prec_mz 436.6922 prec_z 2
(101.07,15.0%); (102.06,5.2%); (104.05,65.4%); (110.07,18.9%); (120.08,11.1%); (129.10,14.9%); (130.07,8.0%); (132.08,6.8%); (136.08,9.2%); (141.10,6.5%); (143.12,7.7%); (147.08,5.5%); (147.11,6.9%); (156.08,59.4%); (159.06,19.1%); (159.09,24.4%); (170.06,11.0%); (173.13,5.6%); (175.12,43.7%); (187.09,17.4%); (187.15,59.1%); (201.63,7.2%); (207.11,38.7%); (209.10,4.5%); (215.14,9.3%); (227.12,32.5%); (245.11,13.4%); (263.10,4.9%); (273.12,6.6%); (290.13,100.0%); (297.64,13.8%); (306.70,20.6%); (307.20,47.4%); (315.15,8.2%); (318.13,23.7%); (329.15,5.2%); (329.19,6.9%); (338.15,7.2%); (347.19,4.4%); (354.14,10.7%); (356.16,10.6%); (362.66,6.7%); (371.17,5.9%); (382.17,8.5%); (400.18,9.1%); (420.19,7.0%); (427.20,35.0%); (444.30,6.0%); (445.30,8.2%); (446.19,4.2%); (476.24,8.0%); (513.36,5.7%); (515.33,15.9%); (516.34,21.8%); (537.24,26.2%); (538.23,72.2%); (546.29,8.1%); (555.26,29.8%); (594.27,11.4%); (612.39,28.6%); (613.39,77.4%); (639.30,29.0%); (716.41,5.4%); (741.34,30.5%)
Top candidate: MWQAEAH - very high
Chemical formula: C38H53N11O11S
Monoisotopic mass: 871.3647 Da
Error: +5.9 ppm
Share of listed intensity explained: 48%
Cleavages seen: 6 of 6
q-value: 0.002
Neutral mass: 871.370 Da
Specificity: one end was not made by the enzyme
Assigned peaks: 101.07 (Imm-Q) | 102.06 (Imm-E) | 104.05 (Imm-M) | 110.07 (Imm-H) | 156.08 (y1) | 159.09 (Imm-W) | 209.10 (y2-H2O) | 227.12 (y2) | 290.13 (a2) | 315.15 (internal WQ) | 318.13 (b2) | 329.15 (internal QAE) | 338.15 (y3-H2O) | 356.16 (y3) | 362.66 (y6-NH3++) | 371.17 (y6++) | 400.18 (internal QAEA) | 427.20 (y4) | 446.19 (b3) | 537.24 (y5-H2O) | 538.23 (y5-NH3) | 555.26 (y5) | 741.34 (y6)

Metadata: The biological material was derived from Desulfofundulus sp. TPOSR. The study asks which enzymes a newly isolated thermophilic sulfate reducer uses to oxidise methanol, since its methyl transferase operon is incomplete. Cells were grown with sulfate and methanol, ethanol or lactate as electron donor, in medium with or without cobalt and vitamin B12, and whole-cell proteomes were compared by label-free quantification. Recorded for this sample: strain: TPOSR (DSM 110707); genome: GCF_011393055.1; material: cells; treatment: methanol (20 mM) as electron donor; time: mid-exponential phase. Peptides were generated by digestion with trypsin. Peptides were fragmented with HCD and the spectra were recorded on Orbitrap Exploris 480.